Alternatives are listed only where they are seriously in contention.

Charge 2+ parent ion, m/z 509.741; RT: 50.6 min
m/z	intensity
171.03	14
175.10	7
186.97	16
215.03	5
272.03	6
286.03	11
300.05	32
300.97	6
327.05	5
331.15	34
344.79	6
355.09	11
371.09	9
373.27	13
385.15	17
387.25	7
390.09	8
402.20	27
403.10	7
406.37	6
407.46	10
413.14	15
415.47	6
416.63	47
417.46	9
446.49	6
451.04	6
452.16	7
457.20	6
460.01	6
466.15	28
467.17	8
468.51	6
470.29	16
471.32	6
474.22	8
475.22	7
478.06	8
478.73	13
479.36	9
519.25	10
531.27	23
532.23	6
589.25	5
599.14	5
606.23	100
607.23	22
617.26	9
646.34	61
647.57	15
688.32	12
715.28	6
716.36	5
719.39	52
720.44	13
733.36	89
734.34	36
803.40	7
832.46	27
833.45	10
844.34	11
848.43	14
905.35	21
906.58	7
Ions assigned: y1 175.10; b2 186.97; b3 286.03; y3 331.15; b4-H2O 355.09; b4 373.27; y4-NH3 385.15; y4 402.20; y4 isotope 403.10; y8 2+ 416.63; b5-H2O 470.29; b5-H2O isotope 471.32; y9 2+ 474.22; y5 531.27; y5 isotope 532.23; a6 589.25; b6 617.26; y6 646.34; b7 688.32; y7-H2O 715.28; y7 733.36; y7 isotope 734.34; y8 832.46; y8 isotope 833.45; b9 844.34
Best candidate: ADVSDEAGVR, very strong
Explained intensity: 49%; Bond coverage: 8 of 9; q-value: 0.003; Measured neutral mass: 1017.467 Da; Order not fixed by the main ion series: G8-V9

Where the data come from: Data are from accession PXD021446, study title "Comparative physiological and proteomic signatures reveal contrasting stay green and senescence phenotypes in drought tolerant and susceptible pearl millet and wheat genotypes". Organisms in this study: Triticum aestivum and [Pennisetum] glaucum subsp. monodii. SDS/phenol protein extraction, SDS-PAGE pre-fractionation, in-gel trypsin digestion; 1 µg peptides on EASY-Spray C18 50 cm column, 90 min gradient, nESI-MS/MS on LTQ Orbitrap Elite, top-20 CID data-dependent acquisition; NSAF label-free quantification. Conditions of this sample: extract: total protein, SDS-PAGE pre-fractionated, in-gel tryptic digest. Protease used: trypsin. For these measurements the instrument was LTQ Orbitrap Elite and fragmentation was done by CID. Fragment tolerance: 0.5 m/z.